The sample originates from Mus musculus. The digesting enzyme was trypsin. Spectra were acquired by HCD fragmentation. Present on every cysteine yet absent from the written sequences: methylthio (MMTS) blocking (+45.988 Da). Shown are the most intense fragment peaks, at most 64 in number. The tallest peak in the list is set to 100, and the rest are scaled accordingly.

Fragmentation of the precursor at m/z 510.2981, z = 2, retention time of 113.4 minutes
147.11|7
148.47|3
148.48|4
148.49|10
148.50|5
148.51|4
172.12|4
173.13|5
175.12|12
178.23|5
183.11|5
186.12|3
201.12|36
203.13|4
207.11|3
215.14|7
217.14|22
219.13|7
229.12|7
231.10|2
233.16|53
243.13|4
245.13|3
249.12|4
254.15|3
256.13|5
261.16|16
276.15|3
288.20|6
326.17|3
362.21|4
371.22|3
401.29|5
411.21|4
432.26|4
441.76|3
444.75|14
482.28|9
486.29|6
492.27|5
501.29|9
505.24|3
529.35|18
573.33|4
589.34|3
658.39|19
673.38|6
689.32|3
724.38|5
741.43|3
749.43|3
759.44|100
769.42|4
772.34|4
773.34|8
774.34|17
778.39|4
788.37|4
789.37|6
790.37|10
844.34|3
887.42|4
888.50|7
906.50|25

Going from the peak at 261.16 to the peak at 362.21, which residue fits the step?
Delta = 101.05; match: threonine (T) (residue mass 101.05).

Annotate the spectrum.
- y1 +R, 175.12
- y2 +L, 288.20
- y3 +L, 401.29
- y4 +Q, 529.35
- y5 +E, 658.39
- y6 +T, 759.44
- y7 +F, 906.50
- b2 +LF, 261.16
- b3 +T, 362.21
- y6-H2O, 741.43
- y6-H2O 2+, 371.22
- y7-H2O, 888.50
- y7-H2O 2+, 444.75
- a2, 233.16
- prec-H2O 2+, 501.29
- TE internal, 231.10
- FT internal, 249.12

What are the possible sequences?
LFTEQLLR 99%

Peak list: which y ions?
y1, y2, y3, y4, y5, y6 and y7.

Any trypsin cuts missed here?
No.

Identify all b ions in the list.
b2 and b3.